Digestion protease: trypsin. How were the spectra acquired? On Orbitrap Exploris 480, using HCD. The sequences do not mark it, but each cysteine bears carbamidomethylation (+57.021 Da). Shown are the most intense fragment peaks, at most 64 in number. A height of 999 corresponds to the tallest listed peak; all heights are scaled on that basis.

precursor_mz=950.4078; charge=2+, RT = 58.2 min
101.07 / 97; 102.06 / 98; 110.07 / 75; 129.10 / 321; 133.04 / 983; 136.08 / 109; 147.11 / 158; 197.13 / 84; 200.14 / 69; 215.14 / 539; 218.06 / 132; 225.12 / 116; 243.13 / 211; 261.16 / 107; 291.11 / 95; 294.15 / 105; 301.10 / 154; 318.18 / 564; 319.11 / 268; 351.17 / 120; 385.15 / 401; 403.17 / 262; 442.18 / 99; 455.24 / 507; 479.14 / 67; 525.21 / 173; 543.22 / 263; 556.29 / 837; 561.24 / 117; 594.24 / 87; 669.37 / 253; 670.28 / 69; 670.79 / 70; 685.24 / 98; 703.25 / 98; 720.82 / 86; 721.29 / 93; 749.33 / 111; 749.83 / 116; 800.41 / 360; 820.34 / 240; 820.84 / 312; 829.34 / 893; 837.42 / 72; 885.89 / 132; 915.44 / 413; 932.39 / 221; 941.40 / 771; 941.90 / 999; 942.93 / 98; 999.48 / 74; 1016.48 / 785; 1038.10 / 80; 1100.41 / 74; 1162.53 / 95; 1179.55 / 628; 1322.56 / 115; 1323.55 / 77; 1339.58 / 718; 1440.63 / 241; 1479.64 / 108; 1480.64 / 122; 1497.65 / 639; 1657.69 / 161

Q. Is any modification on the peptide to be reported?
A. Modifications to report: none.

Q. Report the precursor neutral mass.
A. It is 1898.801 Da, since (m/z − 1.00728) × 2 gives that value.

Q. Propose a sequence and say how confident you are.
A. {"ELCGTCYTDMITHGNK": "99%"}

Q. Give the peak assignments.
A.
mz,ion
147.11,y1
261.16,y2
318.18,y3
455.24,y4
556.29,y5
669.37,y6
800.41,y7
915.44,y8
1016.48,y9
1179.55,y10
1339.58,y11
1440.63,y12
720.82,y12^2
1497.65,y13
749.33,y13^2
1657.69,y14
829.34,y14^2
885.89,y15^2
243.13,b2
403.17,b3
561.24,b5
1100.41,b9
820.34,b14^2
129.10,y1-H2O
1162.53,y10-NH3
1322.56,y11-NH3
1479.64,y13-H2O
820.84,y14-NH3^2
225.12,b2-H2O
385.15,b3-H2O
442.18,b4-H2O
543.22,b5-H2O
703.25,b6-H2O
102.06,a1
215.14,a2
941.40,p-H2O^2
218.06,int CG
301.10,int CGT-H2O
319.11,int CGT
479.14,int CGTC
110.07,immonium H
133.04,immonium C(cam)
136.08,immonium Y
749.83,y13^2 isotope
941.90,p-H2O^2 isotope
1480.64,y13-H2O isotope

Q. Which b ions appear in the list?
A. b2, b3, b5, b9 and b14.

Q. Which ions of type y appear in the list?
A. y1, y2, y3, y4, y5, y6, y7, y8, y9, y10, y11, y12, y13, y14 and y15.